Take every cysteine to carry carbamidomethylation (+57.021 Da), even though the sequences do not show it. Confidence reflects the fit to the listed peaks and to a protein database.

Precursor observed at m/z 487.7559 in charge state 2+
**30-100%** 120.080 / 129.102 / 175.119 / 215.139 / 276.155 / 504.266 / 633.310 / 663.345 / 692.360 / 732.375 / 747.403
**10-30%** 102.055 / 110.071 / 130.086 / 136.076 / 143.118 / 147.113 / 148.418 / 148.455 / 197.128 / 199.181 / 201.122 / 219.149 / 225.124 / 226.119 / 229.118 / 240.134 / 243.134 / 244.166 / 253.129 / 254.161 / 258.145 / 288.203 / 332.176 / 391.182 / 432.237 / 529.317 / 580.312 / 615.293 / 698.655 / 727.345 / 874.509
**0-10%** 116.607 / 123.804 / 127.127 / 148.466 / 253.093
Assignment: ELVELDEK (confident)
Formula: C42H71N9O17
Mass error: +0.5 ppm
Explained intensity: 47%
Annotation: y5 633.31; y6 732.38; a2 215.14; y4 504.27; y1-H2O 129.10; y2 276.16; y2-H2O 258.15; y1 147.11; b2-H2O 225.12; VE internal 229.12; VE-CO internal 201.12; y3 391.18; y5-H2O 615.29; b2 243.13; y1-NH3 130.09; a1 102.06

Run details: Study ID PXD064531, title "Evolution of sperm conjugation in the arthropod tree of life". Proteins were digested with trypsin. Run on Orbitrap Fusion Lumos.